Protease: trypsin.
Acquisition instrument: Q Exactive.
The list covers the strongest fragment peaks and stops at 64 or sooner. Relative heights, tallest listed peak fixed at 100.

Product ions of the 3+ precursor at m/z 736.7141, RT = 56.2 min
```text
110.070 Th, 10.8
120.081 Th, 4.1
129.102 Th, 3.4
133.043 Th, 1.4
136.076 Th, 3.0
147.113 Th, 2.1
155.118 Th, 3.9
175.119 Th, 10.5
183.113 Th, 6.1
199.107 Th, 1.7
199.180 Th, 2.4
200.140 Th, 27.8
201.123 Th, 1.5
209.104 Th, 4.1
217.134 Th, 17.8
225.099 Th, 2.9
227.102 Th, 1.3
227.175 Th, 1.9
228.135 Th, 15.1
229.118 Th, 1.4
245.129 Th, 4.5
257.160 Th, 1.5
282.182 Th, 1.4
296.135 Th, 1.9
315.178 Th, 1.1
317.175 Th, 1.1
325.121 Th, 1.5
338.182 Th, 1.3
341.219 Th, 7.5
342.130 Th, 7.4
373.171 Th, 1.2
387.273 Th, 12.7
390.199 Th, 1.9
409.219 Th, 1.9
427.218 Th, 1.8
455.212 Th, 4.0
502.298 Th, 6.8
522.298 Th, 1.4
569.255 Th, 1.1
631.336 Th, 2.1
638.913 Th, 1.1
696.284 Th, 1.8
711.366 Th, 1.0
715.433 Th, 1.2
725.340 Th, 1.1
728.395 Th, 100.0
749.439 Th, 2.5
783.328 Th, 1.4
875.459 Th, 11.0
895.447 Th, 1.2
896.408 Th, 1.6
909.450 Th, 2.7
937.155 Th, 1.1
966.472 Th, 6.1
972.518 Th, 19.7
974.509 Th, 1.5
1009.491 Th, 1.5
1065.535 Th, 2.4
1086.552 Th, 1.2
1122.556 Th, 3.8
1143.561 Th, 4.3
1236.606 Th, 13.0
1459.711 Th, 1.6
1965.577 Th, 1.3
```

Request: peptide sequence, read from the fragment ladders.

From precursor m/z 736.7141 and charge 3+, the neutral mass comes to 2207.120 Da.

y series | from C-terminus | start H2O + H+ (19.018):
y1 175.119: +156.101 = R
y3 387.273: +212.154 = a gap that may be L/I + V (this step gives no order)
y4 502.298: +115.025 = D
y5 631.336: +129.038 = E
y6 728.395: +97.059 = P
y7 875.459: +147.064 = F
y8 972.518: +97.059 = P
y9 1086.552: +114.034 = N
y10 1143.561: +57.009 = G
Delta (MH+ - last y): 1064.57 = a gap that this step does not resolve

We read the b series from the N-terminus, starting from a proton (1.007):
b2 228.135: +227.128 = a gap that may be A + R, or L/I + N, or Q + V (this step gives no order)
b3 341.219: +113.084 = L/I
b ion 749.439: +408.220 = a gap that this step does not resolve
b ion 909.450: +160.011 = C(+57.02)
b ion 966.472: +57.022 = G
b ion 1065.535: +99.063 = V
b ion 1122.556: +57.021 = G
b ion 1236.606: +114.050 = N

The steps fix [227.128 Da]L[408.220 Da]C[+57.0215]GVGNPFPED[212.154 Da]R, where a mass stands for residues that they leave open. Mass does not tell L from I, so L stands for either.

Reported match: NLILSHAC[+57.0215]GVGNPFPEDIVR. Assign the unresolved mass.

Gap 227.128 -> NL (227.127)
Gap 408.220 -> LSHA (408.212)
Gap 212.154 -> IV (212.152)
Peptide mass: 2207.116 Da (calculated).

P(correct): 99%
Labelled peaks:
| m/z | ion |
|---|---|
| 110.070 | H immonium |
| 120.081 | F immonium |
| 133.043 | C(cam) immonium |
| 175.119 | y(1) |
| 183.113 | int. LS-H2O |
| 199.107 | int. PE-CO |
| 199.180 | int. LI-CO |
| 200.140 | a(2) |
| 201.123 | int. LS |
| 209.104 | int. HA |
| 217.134 | int. PF-CO |
| 225.099 | int. SH |
| 227.102 | int. PE |
| 227.175 | int. LI |
| 228.135 | b(2) |
| 229.118 | int. DI |
| 245.129 | int. PF |
| 257.160 | y(2)-NH3 |
| 296.135 | int. SHA |
| 338.182 | int. LSH |
| 341.219 | b(3) |
| 342.130 | int. PED |
| 387.273 | y(3) |
| 409.219 | int. LSHA |
| 455.212 | int. PEDI |
| 502.298 | y(4) |
| 631.336 | y(5) |
| 711.366 | y(6)-NH3 |
| 728.395 | y(6) |
| 749.439 | b(7) |
| 875.459 | y(7) |
| 909.450 | b(8) |
| 966.472 | b(9) |
| 972.518 | y(8) |
| 1065.535 | b(10) |
| 1086.552 | y(9) |
| 1122.556 | b(11) |
| 1143.561 | y(10) |
| 1236.606 | b(12) |
| 1459.711 | y(13) |